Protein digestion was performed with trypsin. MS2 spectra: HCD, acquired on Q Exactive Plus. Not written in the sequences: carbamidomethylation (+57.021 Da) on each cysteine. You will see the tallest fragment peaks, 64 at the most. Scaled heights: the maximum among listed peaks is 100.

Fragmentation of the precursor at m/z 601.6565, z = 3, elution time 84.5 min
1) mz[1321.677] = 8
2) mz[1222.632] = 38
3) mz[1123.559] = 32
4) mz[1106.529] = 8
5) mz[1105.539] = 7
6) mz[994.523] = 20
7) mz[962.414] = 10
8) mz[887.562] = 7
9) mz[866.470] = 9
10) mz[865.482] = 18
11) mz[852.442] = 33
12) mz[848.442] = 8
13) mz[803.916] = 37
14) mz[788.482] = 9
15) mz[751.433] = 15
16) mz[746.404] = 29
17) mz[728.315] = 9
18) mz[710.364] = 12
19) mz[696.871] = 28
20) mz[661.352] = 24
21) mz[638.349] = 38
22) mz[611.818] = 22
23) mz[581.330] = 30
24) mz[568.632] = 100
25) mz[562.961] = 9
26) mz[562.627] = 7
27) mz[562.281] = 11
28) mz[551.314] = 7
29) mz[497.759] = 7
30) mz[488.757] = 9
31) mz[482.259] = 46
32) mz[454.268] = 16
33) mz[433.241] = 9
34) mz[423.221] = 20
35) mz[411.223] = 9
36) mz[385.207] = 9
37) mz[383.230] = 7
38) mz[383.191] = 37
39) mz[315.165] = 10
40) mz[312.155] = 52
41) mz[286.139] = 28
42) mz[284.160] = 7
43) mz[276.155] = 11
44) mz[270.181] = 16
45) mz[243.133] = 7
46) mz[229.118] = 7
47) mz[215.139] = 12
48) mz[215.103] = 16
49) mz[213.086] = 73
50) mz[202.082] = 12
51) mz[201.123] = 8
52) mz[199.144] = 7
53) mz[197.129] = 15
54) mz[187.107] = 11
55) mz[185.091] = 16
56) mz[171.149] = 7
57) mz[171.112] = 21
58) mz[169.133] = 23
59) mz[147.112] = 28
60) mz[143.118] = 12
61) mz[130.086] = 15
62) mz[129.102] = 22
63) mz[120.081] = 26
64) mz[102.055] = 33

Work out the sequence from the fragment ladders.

The 3+ precursor ion, m/z 601.6565, has neutral mass 1801.948 Da.

The y series goes from the C-terminus, and its starting value is water plus a proton (19.018):
y1 147.112: +128.094 = K
y2 276.155: +129.043 = E
y3 423.221: +147.066 = F
y4 551.314: +128.093 = K
y5 638.349: +87.035 = S
y6 751.433: +113.084 = L/I
y7 865.482: +114.049 = N
y8 994.523: +129.041 = E
y9 1123.559: +129.036 = E
y10 1222.632: +99.073 = V
Between the last y ion and the whole peptide (MH+): 580.32 = a gap (residues unknown)

b series, N-terminal end first, starting from the mass of a proton (1.007):
b2 197.129: +196.122 = a gap consistent with P + V
b3 312.155: +115.026 = D
b4 411.223: +99.068 = V
b5 482.259: +71.036 = A
b6 581.330: +99.071 = V

Sequence with mass gaps: <196.122>DVAVVEENLSKFEK. Any L could be I.

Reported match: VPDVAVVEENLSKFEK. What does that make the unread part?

VP accounts for the 196.122 gap (calc. 196.121).
Its calculated mass is 1801.946 Da, and the precursor gives 1801.948.

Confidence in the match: almost certain
Identified fragments: 147.112 = y1 | 276.155 = y2 | 423.221 = y3 | 551.314 = y4 | 638.349 = y5 | 751.433 = y6 | 865.482 = y7 | 433.241 = y7^2+ | 994.523 = y8 | 497.759 = y8^2+ | 1123.559 = y9 | 562.281 = y9^2+ | 1222.632 = y10 | 611.818 = y10^2+ | 661.352 = y11^2+ | 696.871 = y12^2+ | 746.404 = y13^2+ | 803.916 = y14^2+ | 852.442 = y15^2+ | 568.632 = y15^3+ | 197.129 = b2 | 312.155 = b3 | 411.223 = b4 | 482.259 = b5 | 581.330 = b6 | 129.102 = y1-H2O | 130.086 = y1-NH3 | 848.442 = y7-NH3 | 488.757 = y8-H2O^2+ | 1105.539 = y9-H2O | 1106.529 = y9-NH3 | 169.133 = a2 | 284.160 = a3 | 383.230 = a4 | 454.268 = a5 | 143.118 = internal-VA-CO | 171.112 = internal-VA | 171.149 = internal-VV-CO | 185.091 = internal-PD-CO | 187.107 = internal-DV-CO | 199.144 = internal-VV | 201.123 = internal-LS | 213.086 = internal-PD | 215.103 = internal-DV | 229.118 = internal-VE | 270.181 = internal-VAV | 286.139 = internal-DVA | 315.165 = internal-NLS | 383.191 = internal-PDVA | 385.207 = internal-DVAV | 102.055 = immonium E | 120.081 = immonium F